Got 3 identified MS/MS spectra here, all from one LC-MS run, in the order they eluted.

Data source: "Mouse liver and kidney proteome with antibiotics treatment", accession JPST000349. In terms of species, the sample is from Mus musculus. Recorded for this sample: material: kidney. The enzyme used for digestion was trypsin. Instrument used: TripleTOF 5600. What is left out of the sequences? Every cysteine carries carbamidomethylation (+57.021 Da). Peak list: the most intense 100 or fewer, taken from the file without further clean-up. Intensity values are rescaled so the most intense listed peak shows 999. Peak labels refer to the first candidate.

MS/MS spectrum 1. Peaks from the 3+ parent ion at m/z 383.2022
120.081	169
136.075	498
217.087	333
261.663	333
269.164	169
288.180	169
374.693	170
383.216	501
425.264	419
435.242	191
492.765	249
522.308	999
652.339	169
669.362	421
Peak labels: 425.264: y3+, 522.308: y4+, 261.663: y4++, 492.765: y8++, 120.081: immonium F, 136.075: immonium Y
Peptide: YSEVFPHIR 90%
Modifications: none
Residues the ladder does not order: S2-F5, H7-R9

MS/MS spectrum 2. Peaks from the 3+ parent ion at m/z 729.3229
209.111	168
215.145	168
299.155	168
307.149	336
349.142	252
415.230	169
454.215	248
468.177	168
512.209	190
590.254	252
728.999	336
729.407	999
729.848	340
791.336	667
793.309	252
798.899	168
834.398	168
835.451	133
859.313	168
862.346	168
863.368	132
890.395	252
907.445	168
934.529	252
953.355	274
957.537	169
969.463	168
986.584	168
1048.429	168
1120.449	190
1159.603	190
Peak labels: 307.149: y2+, 454.215: y3+, 791.336: y6+, 890.395: y7+, 953.355: b8+, 590.254: b5-H2O+, 468.177: b8-H2O++, 1048.429: b9-H2O+
Peptide: HPCVNGQCIETVSSYFCK 90%
Modifications: only the fixed ones
Residues the ladder does not order: H1-C8, I9-T11, S13-Y15, C17-K18

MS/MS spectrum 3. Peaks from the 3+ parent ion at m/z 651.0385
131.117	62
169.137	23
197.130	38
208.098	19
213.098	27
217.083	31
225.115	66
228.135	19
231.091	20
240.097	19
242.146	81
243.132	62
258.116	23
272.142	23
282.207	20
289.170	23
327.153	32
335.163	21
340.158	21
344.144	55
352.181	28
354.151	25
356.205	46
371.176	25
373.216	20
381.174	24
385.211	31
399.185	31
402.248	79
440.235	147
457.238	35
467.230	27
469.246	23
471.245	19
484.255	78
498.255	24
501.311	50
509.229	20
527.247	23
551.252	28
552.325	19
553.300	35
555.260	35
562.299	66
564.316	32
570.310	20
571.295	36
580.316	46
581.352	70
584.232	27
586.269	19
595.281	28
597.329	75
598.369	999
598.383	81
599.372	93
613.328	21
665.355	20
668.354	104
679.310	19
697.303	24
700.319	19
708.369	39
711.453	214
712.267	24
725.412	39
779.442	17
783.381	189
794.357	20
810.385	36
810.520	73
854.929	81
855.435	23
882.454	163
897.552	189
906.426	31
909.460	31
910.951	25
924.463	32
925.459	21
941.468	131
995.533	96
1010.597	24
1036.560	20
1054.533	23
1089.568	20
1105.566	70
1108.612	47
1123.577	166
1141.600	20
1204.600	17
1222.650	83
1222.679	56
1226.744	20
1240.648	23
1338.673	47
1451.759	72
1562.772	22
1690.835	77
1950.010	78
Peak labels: 402.248: y3+, 501.311: y4+, 598.369: y5+, 711.453: y6+, 810.520: y7+, 897.552: y8+, 242.146: b2+, 484.255: b4+, 597.329: b5+, 941.468: b8+, 1054.533: b9+, 1141.600: b10+, 1240.648: b11+, 581.352: y5-NH3+, 725.412: y13-H2O++, 467.230: b4-NH3+, 580.316: b5-NH3+, 708.369: b6-NH3+, 1036.560: b9-H2O+, 1123.577: b10-H2O+, 1222.650: b11-H2O+, 197.130: PV internal, 217.083: TD internal, 228.135: IN internal, 599.372: y5+ M+1
Peptide: LQNQLQTDLSVIPVINR 99%
Modifications: none
Residues the ladder does not order: L1-Q2, N3-Q4, Q6-D8, I15-R17